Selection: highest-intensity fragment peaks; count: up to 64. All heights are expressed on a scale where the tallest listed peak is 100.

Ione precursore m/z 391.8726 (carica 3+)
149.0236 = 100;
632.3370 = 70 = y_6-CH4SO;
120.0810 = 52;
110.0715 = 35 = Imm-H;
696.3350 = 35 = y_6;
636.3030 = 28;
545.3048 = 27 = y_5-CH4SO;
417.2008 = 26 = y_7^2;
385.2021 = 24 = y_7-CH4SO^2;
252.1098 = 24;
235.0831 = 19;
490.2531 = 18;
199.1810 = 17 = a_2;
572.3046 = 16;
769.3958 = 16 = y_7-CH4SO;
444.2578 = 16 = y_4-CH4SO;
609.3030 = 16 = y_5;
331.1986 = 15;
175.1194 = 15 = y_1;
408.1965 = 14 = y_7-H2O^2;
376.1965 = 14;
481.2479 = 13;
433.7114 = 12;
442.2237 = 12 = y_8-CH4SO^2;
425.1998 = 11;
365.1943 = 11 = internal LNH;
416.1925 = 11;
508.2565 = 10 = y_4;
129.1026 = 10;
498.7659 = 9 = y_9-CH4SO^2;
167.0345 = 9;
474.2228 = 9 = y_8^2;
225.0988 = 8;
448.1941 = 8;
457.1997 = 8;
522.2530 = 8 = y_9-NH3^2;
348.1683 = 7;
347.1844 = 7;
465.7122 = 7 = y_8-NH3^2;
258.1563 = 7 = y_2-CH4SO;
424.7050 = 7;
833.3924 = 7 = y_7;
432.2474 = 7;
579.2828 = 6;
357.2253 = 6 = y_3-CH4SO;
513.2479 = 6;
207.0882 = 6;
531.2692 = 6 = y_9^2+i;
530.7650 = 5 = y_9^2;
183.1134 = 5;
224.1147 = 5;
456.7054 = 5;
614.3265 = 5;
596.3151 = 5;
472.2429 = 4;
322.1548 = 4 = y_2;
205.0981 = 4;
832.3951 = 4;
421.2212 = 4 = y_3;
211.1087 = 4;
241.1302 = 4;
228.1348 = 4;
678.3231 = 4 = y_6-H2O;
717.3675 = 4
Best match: ILNHSTSVM[Oxidation]R
Confidence: 0.99
PTMs: oxidation on M9 | Formula: C48H84N16O16S | Calculated mass: 1172.5972 Da | Precursor error: -1.0 ppm | Matched intensity: 47% | Neutral mass: 1172.596 Da | Order taken from the database: none
Further peaks fit a co-eluting peptide: FGM[Oxidation]TPSK, charge 2, m/z 392.19; its peaks: 205.0981 is b_2, 331.1986 is y_3, 432.2474 is y_4, 579.2828 is y_5, 636.3030 is y_6

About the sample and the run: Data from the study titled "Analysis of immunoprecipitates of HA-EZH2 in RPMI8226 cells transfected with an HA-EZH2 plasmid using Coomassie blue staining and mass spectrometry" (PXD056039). Species: Homo sapiens. The sample: strain: RPMI8226; material: myeloma cell line immunoprecipitate; genotype: transfected with HA-EZH2 plasmid; treatment: anti-HA immunoprecipitation (bait HA-EZH2); extract: anti-HA immunoprecipitate, SDS-PAGE gel band, trypsin digest. The digesting enzyme was trypsin. Instrument: LTQ Orbitrap, HCD.